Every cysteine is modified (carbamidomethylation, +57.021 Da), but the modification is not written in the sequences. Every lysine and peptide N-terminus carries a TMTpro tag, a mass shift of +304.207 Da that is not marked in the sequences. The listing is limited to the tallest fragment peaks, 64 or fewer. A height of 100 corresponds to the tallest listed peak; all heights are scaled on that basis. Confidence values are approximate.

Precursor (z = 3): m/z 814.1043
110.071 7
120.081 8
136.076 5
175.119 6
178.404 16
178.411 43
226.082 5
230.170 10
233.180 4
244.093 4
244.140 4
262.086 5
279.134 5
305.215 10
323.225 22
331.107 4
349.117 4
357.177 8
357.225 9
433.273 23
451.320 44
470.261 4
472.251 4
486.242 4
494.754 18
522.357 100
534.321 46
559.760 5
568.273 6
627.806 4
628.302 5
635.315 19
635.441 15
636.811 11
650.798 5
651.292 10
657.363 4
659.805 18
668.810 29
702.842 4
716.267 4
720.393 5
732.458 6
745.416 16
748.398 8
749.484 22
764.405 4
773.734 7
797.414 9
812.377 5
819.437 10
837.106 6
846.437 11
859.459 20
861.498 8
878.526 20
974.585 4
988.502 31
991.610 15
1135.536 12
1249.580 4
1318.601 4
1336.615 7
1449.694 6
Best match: QTPNNEM(ox)NSLLENIAK
Confidence in the match: 99%
Could also be: none close
Chemical formula: C91[13C]14H176N24[15N]4O35S
From protein: Mediator of RNA polymerase II transcription subunit 12 (MED12, Q93074)
Species: Homo sapiens
Precursor neutral mass: 2439.291 Da
Identified fragments: y1 451.320, y2 522.357, y3 635.441, y4 749.484, y5 878.526, y6 991.610, b1 433.273, b2 534.321, b4 745.416, b5 859.459, b6 988.502, b7 1135.536, b8 1249.580, b9 1336.615, b10 1449.694, y4-17 732.458, y5-17 861.498, y6-17 974.585, b9-18 1318.601, NE-18 internal 226.082, NE internal 244.093, M(ox)N internal 262.086, M(ox)NS-18 internal 331.107, M(ox)NS internal 349.117, LEN internal 357.177, LLEN internal 470.261, PNNEM(ox)N internal 716.267, tag ion 305.215

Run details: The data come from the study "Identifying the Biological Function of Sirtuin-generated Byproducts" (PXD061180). This one is from Homo sapiens. The sample: strain: HCT116; material: cell lysate; extract: soluble fraction after 48-58 °C heat gradient; multiplexed treatments: water control, O-acetyl-ADP-ribose, ADP-ribose, nicotinamide, NAD, AMP (1 mM each). The proteins had been digested by trypsin. Instrument: Orbitrap Fusion Lumos, HCD.